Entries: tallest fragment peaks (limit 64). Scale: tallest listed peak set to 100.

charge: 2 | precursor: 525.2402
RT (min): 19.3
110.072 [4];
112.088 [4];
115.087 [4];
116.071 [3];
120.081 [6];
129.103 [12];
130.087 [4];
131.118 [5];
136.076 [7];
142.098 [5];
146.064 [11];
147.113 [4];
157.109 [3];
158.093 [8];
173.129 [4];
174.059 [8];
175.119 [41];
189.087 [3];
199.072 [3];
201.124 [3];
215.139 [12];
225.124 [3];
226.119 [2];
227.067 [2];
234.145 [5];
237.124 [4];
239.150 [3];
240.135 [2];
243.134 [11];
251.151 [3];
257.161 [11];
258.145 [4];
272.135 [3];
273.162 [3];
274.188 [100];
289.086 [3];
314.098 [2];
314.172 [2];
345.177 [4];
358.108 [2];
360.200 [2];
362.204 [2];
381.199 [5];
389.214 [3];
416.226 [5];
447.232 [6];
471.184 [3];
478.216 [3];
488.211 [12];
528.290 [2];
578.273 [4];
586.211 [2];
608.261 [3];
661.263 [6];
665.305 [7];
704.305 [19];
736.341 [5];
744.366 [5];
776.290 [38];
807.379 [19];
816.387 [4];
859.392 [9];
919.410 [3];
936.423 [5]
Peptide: (ac)-MDSERDVR
Est. probability: 99%
Modified residues: acetylation on the N-terminus; Molecular formula: C40H68N14O17S; Theoretical neutral mass: 1048.4608 Da; Error: +4.8 ppm; Share of listed intensity explained: 56%; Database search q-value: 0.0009; Observed mass: 1048.466 Da; Residues the ladder does not order: S3-E4
Fragment ions: {"y1": 175.119, "y2": 274.188, "y3": 389.214, "y4++": 273.162, "y6++": 381.199, "b1": 174.059, "b2": 289.086, "b5": 661.263, "b6": 776.290, "y1-H2O": 157.109, "y1-NH3": 158.093, "y2-NH3": 257.161, "y4-NH3": 528.290, "y6-NH3": 744.366, "y7-NH3": 859.392, "b3-H2O": 358.108, "a1": 146.064, "internal RD": 272.135, "internal DSER": 488.211, "imm. R-NH3": 112.088}

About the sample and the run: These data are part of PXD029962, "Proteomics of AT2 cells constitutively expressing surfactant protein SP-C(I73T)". Species sampled: Mus musculus. Experimental condition: strain: C57BL/6J; material: isolated lung alveolar type 2 cells; genotype: Sftpc I73T knock-in (I73T/CreERT). Protein digestion was performed with trypsin. Instrument: Q Exactive HF, HCD.